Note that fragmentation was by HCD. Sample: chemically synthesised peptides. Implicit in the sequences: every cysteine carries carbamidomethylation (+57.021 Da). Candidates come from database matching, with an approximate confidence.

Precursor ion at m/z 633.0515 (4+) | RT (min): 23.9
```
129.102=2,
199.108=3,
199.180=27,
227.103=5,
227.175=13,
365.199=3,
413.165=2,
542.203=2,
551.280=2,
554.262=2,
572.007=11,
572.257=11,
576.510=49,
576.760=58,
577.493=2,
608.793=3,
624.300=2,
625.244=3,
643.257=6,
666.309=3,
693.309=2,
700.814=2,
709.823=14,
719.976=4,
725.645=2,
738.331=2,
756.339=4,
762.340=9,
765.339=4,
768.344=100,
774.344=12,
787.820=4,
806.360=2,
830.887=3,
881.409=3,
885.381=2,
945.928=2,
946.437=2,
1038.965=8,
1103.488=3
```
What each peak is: 365.199 is y6^2+, 551.280 is y9^2+ +EKD, 608.793 is y10^2+ +D, 666.309 is y11^2+ +D, 709.823 is y12^2+ +S, 774.344 is y13^2+ +E, 830.887 is y14^2+ +L, 554.262 is y14^3+, 881.409 is y15^2+ +T, 945.928 is y16^2+ +E, 1038.965 is y18^2+ +GE, 1103.488 is y19^2+ +E, 768.344 is y20^3+ +P, 576.510 is y20^4+, 227.175 is b2 +LL, 129.102 is y1-H2O, 700.814 is y12-H2O^2+, 765.339 is y13-H2O^2+, 199.180 is a2, 199.108 is int(PE-CO), 227.103 is int(PE), 413.165 is int(PEGE), 643.257 is int(PEGEET), 576.760 is y20^4+ isotope, 946.437 is y16^2+ isotope
Best match: LLPEGEETLESDDEKDEHTSKK - 0.99
Molecular formula: C105H169N27O45
Monoisotopic mass: 2528.1766 Da
Mass error: +0.1 ppm
Share of listed intensity explained: 84%
Stretches of unproven order: G5-E6, E14-D16, E17-K22